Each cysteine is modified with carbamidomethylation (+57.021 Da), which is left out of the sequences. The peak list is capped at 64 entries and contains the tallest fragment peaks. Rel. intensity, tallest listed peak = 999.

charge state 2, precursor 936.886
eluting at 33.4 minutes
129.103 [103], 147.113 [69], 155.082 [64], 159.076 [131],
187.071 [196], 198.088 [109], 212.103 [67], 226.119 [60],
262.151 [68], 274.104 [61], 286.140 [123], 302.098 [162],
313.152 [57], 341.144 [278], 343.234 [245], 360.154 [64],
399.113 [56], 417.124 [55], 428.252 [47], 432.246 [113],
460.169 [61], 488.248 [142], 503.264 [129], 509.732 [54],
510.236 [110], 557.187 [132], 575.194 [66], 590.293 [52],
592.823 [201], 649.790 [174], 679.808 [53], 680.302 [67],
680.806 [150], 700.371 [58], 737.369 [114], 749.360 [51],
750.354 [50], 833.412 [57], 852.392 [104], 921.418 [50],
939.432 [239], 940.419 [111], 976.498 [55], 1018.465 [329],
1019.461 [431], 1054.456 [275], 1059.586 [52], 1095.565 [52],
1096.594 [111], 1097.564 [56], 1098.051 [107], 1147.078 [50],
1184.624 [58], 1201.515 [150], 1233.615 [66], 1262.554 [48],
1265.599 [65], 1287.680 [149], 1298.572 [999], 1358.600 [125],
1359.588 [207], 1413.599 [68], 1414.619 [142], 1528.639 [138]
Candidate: ASGEDDPFDSDFSCPVK
Certainty: very high
Mods: only the fixed ones
Theoretical neutral mass: 1871.7520 Da
Explained intensity: 49%
Bonds covered: 13 of 16
Observed mass: 1871.757 Da
Explained peaks: 129.10 -> y1-H2O | 147.11 -> y1 | 159.08 -> b2 | 187.07 -> internal GE | 198.09 -> b3-H2O | 274.10 -> internal SGE | 302.10 -> internal GED | 343.23 -> y3 | 360.15 -> internal DPF | 417.12 -> internal GEDD | 460.17 -> b5 | 503.26 -> y4 | 557.19 -> b6-H2O | 575.19 -> b6 | 590.29 -> y5 | 649.79 -> y11 2+ | 737.37 -> y6 | 852.39 -> y7 | 921.42 -> y8-H2O | 939.43 -> y8 | 1054.46 -> y9 | 1201.52 -> y10 | 1298.57 -> y11 | 1413.60 -> y12 | 1528.64 -> y13

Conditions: organism=Homo sapiens. Experimental condition: run type: fraction series; strain: Hep3B; material: cells; health: hepatocellular carcinoma; method: Q Exactive, data-dependent LC-MS/MS; fraction: fraction 19. Spectra were acquired by HCD fragmentation.